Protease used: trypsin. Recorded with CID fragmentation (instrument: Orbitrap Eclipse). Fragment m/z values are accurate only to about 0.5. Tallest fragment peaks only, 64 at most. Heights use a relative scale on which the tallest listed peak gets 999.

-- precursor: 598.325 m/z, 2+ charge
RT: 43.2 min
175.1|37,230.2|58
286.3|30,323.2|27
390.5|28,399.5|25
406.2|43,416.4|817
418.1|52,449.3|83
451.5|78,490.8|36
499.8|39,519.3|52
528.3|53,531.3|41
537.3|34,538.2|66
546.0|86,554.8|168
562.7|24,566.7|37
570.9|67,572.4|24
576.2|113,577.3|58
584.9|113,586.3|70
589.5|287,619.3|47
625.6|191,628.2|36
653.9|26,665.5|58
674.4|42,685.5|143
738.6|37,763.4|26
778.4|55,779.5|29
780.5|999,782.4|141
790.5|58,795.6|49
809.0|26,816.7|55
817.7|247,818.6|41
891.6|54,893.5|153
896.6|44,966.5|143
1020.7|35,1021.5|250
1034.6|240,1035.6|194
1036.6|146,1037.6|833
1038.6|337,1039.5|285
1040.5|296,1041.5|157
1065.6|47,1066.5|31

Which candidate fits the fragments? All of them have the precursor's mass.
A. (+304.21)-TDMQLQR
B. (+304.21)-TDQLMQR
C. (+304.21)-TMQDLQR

C

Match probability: 99%
Peak annotations:
  175.1 y1+
  286.3 y2-NH3+
  406.2 b1+
  416.4 y3+
  519.3 b2-H2O+
  531.3 y4+
  537.3 b2+
  589.5 precursor-H2O++
  665.5 b3+
  763.4 b4-NH3+
  780.5 b4+
  790.5 y6+
  893.5 b5+
  1021.5 b6+